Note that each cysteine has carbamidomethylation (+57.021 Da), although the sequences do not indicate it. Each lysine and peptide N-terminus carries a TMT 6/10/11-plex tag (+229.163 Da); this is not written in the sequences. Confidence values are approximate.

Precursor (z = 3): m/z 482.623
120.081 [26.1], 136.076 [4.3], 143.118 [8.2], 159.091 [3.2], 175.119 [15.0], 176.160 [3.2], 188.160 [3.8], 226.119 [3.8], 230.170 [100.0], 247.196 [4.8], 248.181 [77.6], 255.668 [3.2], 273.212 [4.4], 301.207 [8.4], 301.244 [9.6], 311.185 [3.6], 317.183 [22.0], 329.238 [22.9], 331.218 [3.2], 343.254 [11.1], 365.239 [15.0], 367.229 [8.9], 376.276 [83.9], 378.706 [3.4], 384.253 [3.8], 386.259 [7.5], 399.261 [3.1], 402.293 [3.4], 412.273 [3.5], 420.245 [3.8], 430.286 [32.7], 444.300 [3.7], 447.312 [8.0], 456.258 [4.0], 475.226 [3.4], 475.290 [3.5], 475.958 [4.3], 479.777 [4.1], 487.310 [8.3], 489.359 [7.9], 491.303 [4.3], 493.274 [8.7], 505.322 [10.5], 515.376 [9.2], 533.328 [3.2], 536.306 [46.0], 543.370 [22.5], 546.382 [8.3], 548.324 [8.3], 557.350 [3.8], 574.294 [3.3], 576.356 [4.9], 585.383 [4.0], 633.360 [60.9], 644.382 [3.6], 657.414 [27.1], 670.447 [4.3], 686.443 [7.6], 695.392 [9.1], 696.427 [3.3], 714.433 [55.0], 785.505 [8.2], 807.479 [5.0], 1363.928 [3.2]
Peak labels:
- 376.276: y1
- 536.306: y2
- 633.360: y3
- 317.183: y3++
- 329.238: b1
- 430.286: b2
- 543.370: b3
- 657.414: b4
- 714.433: b5
- 412.273: b2-H2O
- 696.427: b5-H2O
- 301.244: a1
- 402.293: a2
- 515.376: a3
- 686.443: a5
- 230.170: intact tag
Candidate: VTLNGVPCK, 99%
Modifications: only the fixed ones
Molecular formula: C58[13C]8H114N14[15N]2O17S
Monoisotopic mass: 1444.8478 Da
Explained intensity: 58%
Backbone bonds with an ion: 8 of 8
Taxon: Homo sapiens
Order not shown by the fragments: none

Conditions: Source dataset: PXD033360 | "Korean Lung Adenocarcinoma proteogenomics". organism=Homo sapiens. Experimental condition: material: lung tissue; clinical group: never-smoker lung adenocarcinoma without EGFR or ALK alteration; extract: tryptic peptides, high-pH reversed-phase fraction, global proteome; fraction: 19. The proteins underwent trypsin digestion. The spectra come from Q Exactive, and fragmentation was by HCD.